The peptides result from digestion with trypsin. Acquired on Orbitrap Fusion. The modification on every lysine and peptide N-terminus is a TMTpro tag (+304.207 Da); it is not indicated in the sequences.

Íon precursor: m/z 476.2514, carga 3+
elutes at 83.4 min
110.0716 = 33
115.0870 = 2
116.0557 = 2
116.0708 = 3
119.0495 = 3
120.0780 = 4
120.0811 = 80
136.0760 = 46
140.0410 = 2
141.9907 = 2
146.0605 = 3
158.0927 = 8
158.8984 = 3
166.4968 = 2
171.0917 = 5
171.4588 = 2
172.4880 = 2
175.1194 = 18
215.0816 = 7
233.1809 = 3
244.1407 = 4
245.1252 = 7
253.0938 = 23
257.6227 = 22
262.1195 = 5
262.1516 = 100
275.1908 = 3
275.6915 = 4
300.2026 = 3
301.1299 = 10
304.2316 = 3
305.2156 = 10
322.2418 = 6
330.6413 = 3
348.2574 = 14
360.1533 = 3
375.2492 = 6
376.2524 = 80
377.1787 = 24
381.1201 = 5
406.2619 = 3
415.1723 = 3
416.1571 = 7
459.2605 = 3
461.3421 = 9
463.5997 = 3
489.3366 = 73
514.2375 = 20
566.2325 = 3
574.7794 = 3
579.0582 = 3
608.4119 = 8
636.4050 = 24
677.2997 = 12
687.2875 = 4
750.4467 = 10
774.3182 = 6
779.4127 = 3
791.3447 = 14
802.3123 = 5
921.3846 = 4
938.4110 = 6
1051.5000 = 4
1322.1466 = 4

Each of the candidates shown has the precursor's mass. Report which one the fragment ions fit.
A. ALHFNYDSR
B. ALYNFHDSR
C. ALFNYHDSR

C, which is ALFNYHDSR.

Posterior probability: 0.99
Fragment assignments:
- 175.1194: y1
- 262.1516: y2
- 377.1787: y3
- 514.2375: y4
- 257.6227: y4^2+
- 677.2997: y5
- 791.3447: y6
- 938.4110: y7
- 1051.5000: y8
- 376.2524: b1
- 489.3366: b2
- 636.4050: b3
- 750.4467: b4
- 158.0927: y1-NH3
- 244.1407: y2-H2O
- 245.1252: y2-NH3
- 360.1533: y3-NH3
- 330.6413: y5-NH3^2+
- 774.3182: y6-NH3
- 921.3846: y7-NH3
- 348.2574: a1
- 461.3421: a2
- 608.4119: a3
- 253.0938: int(HD)
- 262.1195: int(FN)
- 301.1299: int(YH)
- 415.1723: int(NYH)
- 416.1571: int(YHD)
- 110.0716: imm(H)
- 120.0811: imm(F)
- 136.0760: imm(Y)
- 305.2156: cleaved tag